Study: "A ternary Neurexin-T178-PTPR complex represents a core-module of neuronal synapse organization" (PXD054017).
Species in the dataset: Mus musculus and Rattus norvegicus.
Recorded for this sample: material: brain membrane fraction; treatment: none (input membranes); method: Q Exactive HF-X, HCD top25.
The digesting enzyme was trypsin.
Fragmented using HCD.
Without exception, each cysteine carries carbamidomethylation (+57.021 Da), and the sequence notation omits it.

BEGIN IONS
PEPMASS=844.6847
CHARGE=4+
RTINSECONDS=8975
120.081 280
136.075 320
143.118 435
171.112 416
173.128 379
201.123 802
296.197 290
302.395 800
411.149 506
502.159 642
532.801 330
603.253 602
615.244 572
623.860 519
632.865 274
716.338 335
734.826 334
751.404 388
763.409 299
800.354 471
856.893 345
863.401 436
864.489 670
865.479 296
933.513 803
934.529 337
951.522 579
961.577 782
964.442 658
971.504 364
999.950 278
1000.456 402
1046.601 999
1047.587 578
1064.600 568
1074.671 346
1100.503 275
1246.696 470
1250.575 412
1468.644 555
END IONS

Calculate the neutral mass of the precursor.
First m/z − 1.00728, then × 4: 3374.710 Da.

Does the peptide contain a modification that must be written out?
Yes, it bears oxidation on M30.

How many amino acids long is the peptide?
31 residues long.

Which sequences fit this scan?
AVTTQHLLSIISLANTLMSMTNATFIGDHM[Oxidation]K (prob. 99%)

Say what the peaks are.
603.253 = y5; 716.338 = y6; 863.401 = y7; 964.442 = y8; 1250.575 = y11; 1468.644 = y13; 734.826 = y13^2; 800.354 = y14^2; 856.893 = y15^2; 999.950 = y18^2; 171.112 = b2; 751.404 = b7; 864.489 = b8; 951.522 = b9; 1064.600 = b10; 532.801 = b10^2; 632.865 = b12^2; 933.513 = b9-H2O; 1046.601 = b10-H2O; 1047.587 = b10-NH3; 1246.696 = b12-H2O; 623.860 = b12-H2O^2; 143.118 = a2; 173.128 = int. VT-CO; 201.123 = int. VT; 120.081 = immonium F; 865.479 = b8 M+1; 934.529 = b9-H2O M+1; 1000.456 = y18^2 M+1

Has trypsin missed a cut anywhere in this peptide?
Missed cleavages: none.

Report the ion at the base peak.
mz=1046.601; ion=b10-H2O; description=the first 10 residues (AVTTQHLLSI), charge 1+ after loss of water